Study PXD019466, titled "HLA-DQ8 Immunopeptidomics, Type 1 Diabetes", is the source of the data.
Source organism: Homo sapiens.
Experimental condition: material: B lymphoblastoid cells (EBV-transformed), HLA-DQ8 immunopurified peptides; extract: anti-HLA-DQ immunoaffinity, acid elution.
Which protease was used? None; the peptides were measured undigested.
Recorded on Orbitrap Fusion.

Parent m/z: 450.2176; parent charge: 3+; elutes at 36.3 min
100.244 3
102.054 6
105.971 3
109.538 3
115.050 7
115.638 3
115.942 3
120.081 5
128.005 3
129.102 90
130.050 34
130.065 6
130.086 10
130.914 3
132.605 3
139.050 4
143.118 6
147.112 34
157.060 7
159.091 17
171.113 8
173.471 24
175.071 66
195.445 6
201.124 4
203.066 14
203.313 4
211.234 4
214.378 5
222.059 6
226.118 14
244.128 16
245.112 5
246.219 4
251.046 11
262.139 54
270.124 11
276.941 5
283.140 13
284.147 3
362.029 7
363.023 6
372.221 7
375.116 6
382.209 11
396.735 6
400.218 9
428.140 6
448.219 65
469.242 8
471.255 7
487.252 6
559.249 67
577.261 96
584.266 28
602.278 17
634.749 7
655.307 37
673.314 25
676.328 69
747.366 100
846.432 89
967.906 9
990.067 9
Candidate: DSGDKVAVEWDK 99%
Molecular formula: C58H89N15O22
Error: +0.2 ppm
Backbone bonds with an ion: 9 of 11
Species: Homo sapiens
Order not shown by the fragments: D1-S2, G3-D4
Fragment annotation:
ion	m/z
immonium E	102.054
y1-H2O	129.102
y1-NH3	130.086
internal-VA-CO	143.118
y1	147.112
immonium W	159.091
internal-VA	171.113
a2	175.071
b2	203.066
y2-H2O	244.128
y2-NH3	245.112
y2	262.139
b4	375.116
internal-GDKV	400.218
y3	448.219
y4-H2O	559.249
y4	577.261
b6-H2O	584.266
b6	602.278
b7-H2O	655.307
b7	673.314
y5	676.328
y6	747.366
y7	846.432